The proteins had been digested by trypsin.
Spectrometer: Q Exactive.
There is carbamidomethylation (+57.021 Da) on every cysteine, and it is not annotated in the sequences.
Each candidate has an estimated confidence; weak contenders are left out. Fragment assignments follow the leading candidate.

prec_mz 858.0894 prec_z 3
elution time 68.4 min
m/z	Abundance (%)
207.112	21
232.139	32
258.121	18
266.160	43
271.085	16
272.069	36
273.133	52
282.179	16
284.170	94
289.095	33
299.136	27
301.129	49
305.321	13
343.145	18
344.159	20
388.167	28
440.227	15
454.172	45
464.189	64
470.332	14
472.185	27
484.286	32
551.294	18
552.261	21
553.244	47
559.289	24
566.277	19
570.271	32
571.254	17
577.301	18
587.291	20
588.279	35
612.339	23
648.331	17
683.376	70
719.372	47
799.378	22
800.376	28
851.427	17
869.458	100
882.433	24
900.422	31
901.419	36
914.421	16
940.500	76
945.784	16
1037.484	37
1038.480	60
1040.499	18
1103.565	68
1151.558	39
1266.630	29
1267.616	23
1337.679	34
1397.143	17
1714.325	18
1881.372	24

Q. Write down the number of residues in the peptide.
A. Number of residues: 22.

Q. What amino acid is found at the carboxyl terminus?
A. That is lysine (K).

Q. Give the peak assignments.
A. {"AW internal": 258.121, "y2-H2O": 266.160, "b2-H2O": 271.085, "b2-NH3": 272.069, "y2": 284.170, "b2": 289.095, "b3": 388.167, "b4-NH3": 472.185, "y4": 484.286, "b5-H2O": 570.271, "b5-NH3": 571.254, "b5": 588.279, "y5": 612.339, "y6": 683.376, "y7": 869.458, "y8": 940.500, "y9": 1103.565, "y10": 1266.630, "y11": 1337.679}

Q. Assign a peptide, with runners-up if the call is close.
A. QCVTVKPTYSAAYYAWAQSLHK (prob. 99%)